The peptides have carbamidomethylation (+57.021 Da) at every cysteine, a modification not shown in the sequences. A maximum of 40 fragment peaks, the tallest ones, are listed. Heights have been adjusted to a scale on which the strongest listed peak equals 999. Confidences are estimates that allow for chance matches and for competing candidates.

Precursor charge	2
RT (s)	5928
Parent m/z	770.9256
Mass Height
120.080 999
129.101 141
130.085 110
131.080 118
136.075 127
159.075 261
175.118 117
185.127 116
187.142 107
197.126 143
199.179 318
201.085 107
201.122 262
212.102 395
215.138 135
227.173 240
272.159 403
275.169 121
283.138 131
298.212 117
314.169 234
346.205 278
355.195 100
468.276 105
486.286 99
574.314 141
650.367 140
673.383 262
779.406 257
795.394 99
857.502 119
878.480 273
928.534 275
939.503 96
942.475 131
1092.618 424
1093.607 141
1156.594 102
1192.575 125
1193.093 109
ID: SALITLVEHALM[+15.9949]AR
P(correct): 0.90
Modified residues: oxidation on M12; Intensity explained: 25%; Backbone bonds with an ion: 6 of 13; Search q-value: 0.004; Precursor neutral mass: 1539.837 Da; Order not shown by the fragments: S1-A2, V7-A13
Assignments: 175.118 y1, 942.475 y8, 1156.594 y10, 159.075 b2, 272.159 b3, 486.286 b5, 650.367 y6-CH4SO, 779.406 y7-CH4SO, 878.480 y8-CH4SO, 468.276 b5-H2O, 131.080 a2

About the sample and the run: Species of origin: Streptomyces coelicolor A3(2). The sample: strain: A3(2); material: 70S ribosome fraction; genotype: wild type; treatment: untreated. The protease here was trypsin. Instrument: Q Exactive; fragmentation: HCD.